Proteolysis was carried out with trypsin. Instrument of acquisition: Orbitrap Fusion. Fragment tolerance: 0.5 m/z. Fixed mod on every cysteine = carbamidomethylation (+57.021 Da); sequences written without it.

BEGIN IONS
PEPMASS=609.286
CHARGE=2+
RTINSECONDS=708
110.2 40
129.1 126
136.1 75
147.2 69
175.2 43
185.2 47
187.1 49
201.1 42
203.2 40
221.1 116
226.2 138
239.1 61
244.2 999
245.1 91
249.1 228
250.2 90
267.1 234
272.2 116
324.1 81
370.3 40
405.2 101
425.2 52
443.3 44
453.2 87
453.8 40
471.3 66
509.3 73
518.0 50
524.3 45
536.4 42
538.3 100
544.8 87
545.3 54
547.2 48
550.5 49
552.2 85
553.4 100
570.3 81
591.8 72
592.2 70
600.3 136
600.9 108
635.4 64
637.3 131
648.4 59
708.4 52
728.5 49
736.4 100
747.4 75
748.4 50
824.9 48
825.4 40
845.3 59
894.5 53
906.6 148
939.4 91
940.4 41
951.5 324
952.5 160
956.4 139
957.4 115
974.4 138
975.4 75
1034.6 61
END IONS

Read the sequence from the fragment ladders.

The precursor has m/z 609.286 and charge 2+, which gives a neutral mass of 1216.557 Da.

Start at 19.018 (water plus a proton) and follow the y series from the C-terminus:
y1 147.2: +128.2 = K/Q
y2 244.2: +97.0 = P
y? 547.2: +303.0 = a gap that could be F + R, or M(+15.99) + R
y? 648.4: +101.2 = T
y? 747.4: +99.0 = V
y? 894.5: +147.1 = F
y? 951.5: +57.0 = G
Between the last y ion and the whole peptide (MH+): 266.1 = a gap that could be E + H

Beginning at a proton (1.007), read the b ions from the N-terminus:
b2 267.1: +266.1 = a gap that could be E + H
b3 324.1: +57.0 = G
b4 471.3: +147.2 = F
b5 570.3: +99.0 = V
b7 728.5: +158.2 = a gap that could be A + S, or G + T
b9 974.4: +245.9 = a gap that could be D + M, or F + V, or M(+15.99) + V
Spacing between the final b ion and MH+ minus water: 225.2 = a gap that could be K/Q + P

From b 728.5, y 547.2 and the neutral mass: 57.1 = G

That gives {266.1}GFVTG{245.9}P(K/Q); these steps do not settle the rest.

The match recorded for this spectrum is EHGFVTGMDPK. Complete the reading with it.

266.1 Da is EH, whose residues add up to 266.102.
245.9 Da is MD, whose residues add up to 246.067.
Peptide mass: 1216.555 Da (calculated).

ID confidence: 99%
Peaks accounted for: y(1) (147.2); y(2) (244.2); y(5) (547.2); y(6) (648.4); y(7) (747.4); y(8) (894.5); y(9) (951.5); y(10)++ (544.8); b(2) (267.1); b(3) (324.1); b(4) (471.3); b(5) (570.3); b(7) (728.5); b(9) (974.4); y(1)-H2O (129.1); y(2)-H2O (226.2); b(2)-H2O (249.1); b(4)-H2O (453.2); b(5)-H2O (552.2); b(9)-H2O (956.4); a(2) (239.1); a(4) (443.3); precursor-H2O++ (600.3); Imm-H (110.2); y(9) 13C (952.5); b(9) 13C (975.4)